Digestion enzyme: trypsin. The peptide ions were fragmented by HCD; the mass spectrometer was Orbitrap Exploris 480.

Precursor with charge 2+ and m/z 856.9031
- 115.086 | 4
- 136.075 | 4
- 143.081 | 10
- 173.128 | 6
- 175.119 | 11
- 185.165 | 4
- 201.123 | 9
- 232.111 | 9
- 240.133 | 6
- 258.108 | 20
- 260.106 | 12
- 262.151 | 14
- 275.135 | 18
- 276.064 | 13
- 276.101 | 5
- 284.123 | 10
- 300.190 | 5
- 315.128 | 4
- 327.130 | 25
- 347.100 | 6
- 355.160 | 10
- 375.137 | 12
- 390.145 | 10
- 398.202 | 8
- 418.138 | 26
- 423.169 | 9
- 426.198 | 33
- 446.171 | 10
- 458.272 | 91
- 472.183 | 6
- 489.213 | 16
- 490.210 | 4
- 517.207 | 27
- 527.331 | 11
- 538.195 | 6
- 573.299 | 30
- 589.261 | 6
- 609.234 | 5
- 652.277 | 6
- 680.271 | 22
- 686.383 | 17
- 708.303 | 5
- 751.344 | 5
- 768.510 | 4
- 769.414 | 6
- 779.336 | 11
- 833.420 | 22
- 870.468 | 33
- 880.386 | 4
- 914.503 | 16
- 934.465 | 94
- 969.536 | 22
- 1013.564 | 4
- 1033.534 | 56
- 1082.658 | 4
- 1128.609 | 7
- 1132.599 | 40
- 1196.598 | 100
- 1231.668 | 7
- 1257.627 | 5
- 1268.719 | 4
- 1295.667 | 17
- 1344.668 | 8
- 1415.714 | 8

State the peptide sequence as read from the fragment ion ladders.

The precursor ion at m/z 856.9031 carries charge 2+, so its neutral mass is 1711.792 Da.

y-ion ladder, read starting at the C-terminus, from H2O plus a proton (19.018):
y1 175.119: +156.101 = R
y2 262.151: +87.032 = S
y4 458.272: +196.121 = a gap consistent with P + V
y5 573.299: +115.027 = D
y6 686.383: +113.084 = L/I
y7 833.420: +147.037 = M(+15.99)
y8 934.465: +101.045 = T
y9 1033.534: +99.069 = V
y10 1196.598: +163.064 = Y
y11 1295.667: +99.069 = V
Last y ion to MH+: 417.13 = an unassigned stretch

b ladder as read from the N-terminus, with a proton (1.007) as the base:
b2 143.081: +142.074 = a mass that would fit A + A
b3 258.108: +115.027 = D
b4 418.138: +160.030 = C(+57.02)
b5 517.207: +99.069 = V
b6 680.271: +163.064 = Y
b7 779.336: +99.065 = V
b8 880.386: +101.050 = T

Combined: <142.074>DC[+57.0215]VYVTM[+15.9949]LD<196.121>SR. These steps give only the mass of each gap. L = Leu or Ile.

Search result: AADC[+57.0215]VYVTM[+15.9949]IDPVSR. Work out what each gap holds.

142.074 = AA (calculated 142.074)
196.121 = PV (calculated 196.121)
Total: 1711.791 Da calculated, 1711.792 Da from the precursor.

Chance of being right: 0.99
Interpreted peaks: 175.119: y1 | 262.151: y2 | 458.272: y4 | 573.299: y5 | 686.383: y6 | 833.420: y7 | 934.465: y8 | 1033.534: y9 | 1196.598: y10 | 1295.667: y11 | 143.081: b2 | 258.108: b3 | 418.138: b4 | 517.207: b5 | 680.271: b6 | 779.336: b7 | 880.386: b8 | 769.414: y7-CH4SO | 870.468: y8-CH4SO | 969.536: y9-CH4SO | 1132.599: y10-CH4SO | 1231.668: y11-CH4SO | 115.086: a2 | 390.145: a4 | 489.213: a5 | 652.277: a6 | 751.344: a7 | 173.128: int VT-CO | 201.123: int VT | 232.111: int C[+57.0215]V-CO | 260.106: int C[+57.0215]V | 276.064: int DC[+57.0215] | 347.100: int ADC[+57.0215] | 423.169: int C[+57.0215]VY | 538.195: int DC[+57.0215]VY | 136.075: immonium Y
Probable co-eluting peptide: ADGAMDASNLLKPALAR (2+, m/z 857.45): 315.128: b4 | 446.171: b5 | 527.331: y5 | 768.510: y7